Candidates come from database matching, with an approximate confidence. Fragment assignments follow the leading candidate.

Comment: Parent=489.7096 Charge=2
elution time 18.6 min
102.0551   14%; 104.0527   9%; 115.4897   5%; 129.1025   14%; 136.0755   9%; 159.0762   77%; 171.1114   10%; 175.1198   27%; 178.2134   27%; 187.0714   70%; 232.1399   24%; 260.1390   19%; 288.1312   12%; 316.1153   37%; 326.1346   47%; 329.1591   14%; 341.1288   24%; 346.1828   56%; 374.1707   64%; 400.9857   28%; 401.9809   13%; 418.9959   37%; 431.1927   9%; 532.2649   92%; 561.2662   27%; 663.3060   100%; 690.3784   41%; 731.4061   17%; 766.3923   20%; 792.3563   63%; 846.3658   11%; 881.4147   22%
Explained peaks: y1 +R (175.1198), y2 +G (232.1399), y3 +N (346.1828), y4 +W (532.2649), y5 +M (663.3060), y6 +E (792.3563), b2 +DA (187.0714), b3 +E (316.1153), y3-NH3 (329.1591), y7-NH3 (846.3658), a2 (159.0762), imm. E (102.0551), imm. M (104.0527)
Candidate peptides:
* DAEMWNGR (confident, 99%)
Chemical formula: C40H59N13O14S | Calculated mass: 977.4025 Da | Share of listed intensity explained: 57% | Measured neutral mass: 977.405 Da | Stretches of unproven order: D1-A2

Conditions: Species of origin: Pyropia haitanensis. Sample conditions: material: thalli; treatment: hydrated (control). Protease used: trypsin. MS2 spectra: HCD, acquired on Orbitrap Fusion Lumos.